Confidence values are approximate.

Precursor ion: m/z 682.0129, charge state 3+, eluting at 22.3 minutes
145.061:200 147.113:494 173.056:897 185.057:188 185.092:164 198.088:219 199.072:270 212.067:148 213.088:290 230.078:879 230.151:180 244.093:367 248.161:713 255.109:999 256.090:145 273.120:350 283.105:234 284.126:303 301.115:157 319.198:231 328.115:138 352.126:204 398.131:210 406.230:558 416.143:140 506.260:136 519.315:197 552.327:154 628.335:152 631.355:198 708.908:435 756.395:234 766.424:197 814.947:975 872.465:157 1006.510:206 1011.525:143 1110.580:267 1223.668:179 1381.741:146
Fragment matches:
147.113  y(1)+
248.161  y(2)+
319.198  y(3)+
406.230  y(4)+
519.315  y(5)+
552.327  y(10)++
708.908  y(13)++
766.424  y(14)++
814.947  y(15)++
872.465  y(16)++
173.056  b(2)+
230.078  b(3)+
301.115  b(4)+
416.143  b(5)+
230.151  y(2)-H2O+
212.067  b(3)-H2O+
283.105  b(4)-H2O+
398.131  b(5)-H2O+
145.061  a(2)+
273.120  a(4)+
185.092  internal-DP-CO
213.088  internal-DP
244.093  internal-DGA
284.126  internal-ADP
328.115  internal-DPD
Interpretation: GDGADPDAIETREVVISATK (confident)
PTMs: none
Elemental formula: C85H142N24O34
Backbone bonds with an ion: 12 of 19
Observed mass: 2043.017 Da

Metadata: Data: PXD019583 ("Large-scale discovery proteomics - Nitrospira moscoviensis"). Sample from Nitrospira moscoviensis. Conditions of this sample: strain: M-1; genome: NZ_CP011801.1; material: cells; medium: NOB mineral salts medium with nitrite; setting: membrane bioreactor, steady state; extract: membrane protein fraction (DDM solubilised). Enzymatic digestion was performed using trypsin. Instrument = Q Exactive.